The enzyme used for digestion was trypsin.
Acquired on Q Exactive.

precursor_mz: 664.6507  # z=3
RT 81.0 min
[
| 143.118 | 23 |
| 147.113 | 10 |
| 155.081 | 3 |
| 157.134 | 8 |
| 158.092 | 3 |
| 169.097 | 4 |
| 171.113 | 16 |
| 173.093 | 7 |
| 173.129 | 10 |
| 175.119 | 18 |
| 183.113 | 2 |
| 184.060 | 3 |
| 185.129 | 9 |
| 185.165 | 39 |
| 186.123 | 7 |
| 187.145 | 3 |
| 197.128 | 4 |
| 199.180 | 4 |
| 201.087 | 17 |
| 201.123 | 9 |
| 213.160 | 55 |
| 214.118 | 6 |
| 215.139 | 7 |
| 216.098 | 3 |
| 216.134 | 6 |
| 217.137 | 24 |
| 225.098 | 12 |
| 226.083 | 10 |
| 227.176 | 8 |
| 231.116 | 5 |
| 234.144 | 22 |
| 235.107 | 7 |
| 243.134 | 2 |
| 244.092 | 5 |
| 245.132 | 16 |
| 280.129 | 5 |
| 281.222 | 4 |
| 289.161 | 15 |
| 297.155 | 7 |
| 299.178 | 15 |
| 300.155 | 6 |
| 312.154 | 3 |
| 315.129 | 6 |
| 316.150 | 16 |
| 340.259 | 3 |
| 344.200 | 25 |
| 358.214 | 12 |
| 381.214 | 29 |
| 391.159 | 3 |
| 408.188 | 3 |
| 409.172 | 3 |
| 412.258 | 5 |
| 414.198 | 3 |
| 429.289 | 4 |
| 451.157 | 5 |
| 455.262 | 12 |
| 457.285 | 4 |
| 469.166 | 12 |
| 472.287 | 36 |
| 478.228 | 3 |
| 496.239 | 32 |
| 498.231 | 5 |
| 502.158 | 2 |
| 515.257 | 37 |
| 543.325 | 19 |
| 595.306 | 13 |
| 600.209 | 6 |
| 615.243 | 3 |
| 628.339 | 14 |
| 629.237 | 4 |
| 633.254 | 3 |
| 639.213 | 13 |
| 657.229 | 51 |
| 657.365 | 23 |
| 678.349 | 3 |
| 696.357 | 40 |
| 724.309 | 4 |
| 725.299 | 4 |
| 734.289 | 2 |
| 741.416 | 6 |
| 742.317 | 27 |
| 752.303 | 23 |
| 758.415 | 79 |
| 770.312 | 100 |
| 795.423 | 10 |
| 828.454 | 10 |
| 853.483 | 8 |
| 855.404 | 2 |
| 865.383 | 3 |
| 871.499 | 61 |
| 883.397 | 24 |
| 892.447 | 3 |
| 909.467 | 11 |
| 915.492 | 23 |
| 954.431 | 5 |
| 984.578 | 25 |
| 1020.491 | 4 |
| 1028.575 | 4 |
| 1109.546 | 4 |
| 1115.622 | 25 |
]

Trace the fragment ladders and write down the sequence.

Neutral mass 1990.930 Da (precursor m/z 664.6507, 3+).

With water plus a proton (19.018) as the starting point, the y ladder from the C-terminus reads:
y1 147.113: +128.095 = K
y2 234.144: +87.031 = S
y3 381.214: +147.070 = F
y4 496.239: +115.025 = D
y5 595.306: +99.067 = V
y6 696.357: +101.051 = T
y7 795.423: +99.066 = V
y8 909.467: +114.044 = N
y10 1109.546: +200.079 = perhaps A + E, or C + P (order unknown)
The last y ion falls 882.39 short of MH+, which corresponds to a gap (residues unknown)

We read the b series from the N-terminus, starting from a proton (1.007):
b2 225.098: +224.091 = perhaps H + S (order unknown)
b4 469.166: +244.068 = perhaps D + E (order unknown)
b5 600.209: +131.043 = M
b6 657.229: +57.020 = G
b7 770.312: +113.083 = L/I
b8 883.397: +113.085 = L/I
b9 954.431: +71.034 = A

The complement of y 909.467 lies 129.05 from b 954.431: E

Partial sequence: <224.091><244.068>MGLLAENVTVDFSK. I and L are not distinguished.

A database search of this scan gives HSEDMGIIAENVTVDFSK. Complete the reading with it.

HS accounts for the 224.091 gap (calc. 224.091).
ED accounts for the 244.068 gap (calc. 244.070).
Its calculated mass is 1990.931 Da, and the precursor gives 1990.930.

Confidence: 99%
Assigned peaks:
147.113,y(1)
234.144,y(2)
381.214,y(3)
496.239,y(4)
595.306,y(5)
696.357,y(6)
795.423,y(7)
909.467,y(8)
1109.546,y(10)
225.098,b(2)
469.166,b(4)
600.209,b(5)
657.229,b(6)
770.312,b(7)
883.397,b(8)
954.431,b(9)
216.134,y(2)-H2O
478.228,y(4)-H2O
678.349,y(6)-H2O
892.447,y(8)-NH3
1020.491,y(9)-H2O
451.157,b(4)-H2O
226.083,b(4)-H2O++
639.213,b(6)-H2O
752.303,b(7)-H2O
865.383,b(8)-H2O
629.237,a(6)
742.317,a(7)
855.404,a(8)
315.129,internal AEN
316.150,internal TVD
414.198,internal AENV
Likely also present: LVMLLTNAPSIR, charge 2, m/z 664.39; its peaks: y(1) 175.119, b(2) 213.160, b(3) 344.200, b(4) 457.285, y(4) 472.287, y(5) 543.325, y(6) 657.365, y(7) 758.415, y(8) 871.499, y(9) 984.578, y(10) 1115.622